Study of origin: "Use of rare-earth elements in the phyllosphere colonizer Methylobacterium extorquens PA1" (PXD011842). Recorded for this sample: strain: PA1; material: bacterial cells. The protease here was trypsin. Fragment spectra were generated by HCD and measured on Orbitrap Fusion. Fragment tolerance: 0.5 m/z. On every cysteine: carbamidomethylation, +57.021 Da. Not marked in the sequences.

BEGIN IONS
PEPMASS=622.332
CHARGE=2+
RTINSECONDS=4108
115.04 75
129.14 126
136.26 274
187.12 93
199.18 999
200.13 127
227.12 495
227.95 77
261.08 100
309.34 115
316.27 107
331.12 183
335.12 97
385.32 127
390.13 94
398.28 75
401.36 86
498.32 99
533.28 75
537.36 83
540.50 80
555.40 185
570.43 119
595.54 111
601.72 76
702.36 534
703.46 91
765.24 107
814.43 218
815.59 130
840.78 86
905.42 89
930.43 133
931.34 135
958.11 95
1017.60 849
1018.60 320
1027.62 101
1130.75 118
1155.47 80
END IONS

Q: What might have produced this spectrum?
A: {"IISDIFGYTSK": "near certain"}

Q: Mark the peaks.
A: 335.12 [y3]; 498.32 [y4]; 555.40 [y5]; 702.36 [y6]; 930.43 [y8]; 1017.60 [y9]; 1130.75 [y10]; 227.12 [b2]; 129.14 [y1-H2O]; 537.36 [y5-H2O]; 199.18 [a2]; 401.36 [a4]; 136.26 [Y immonium]; 703.46 [y6 isotope]; 1018.60 [y9 isotope]

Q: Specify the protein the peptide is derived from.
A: Methylmalonyl-CoA mutase (scpA, A0AAX3WGS6), residues 211 to 221; the same sequence is also encoded elsewhere (other genes: 3).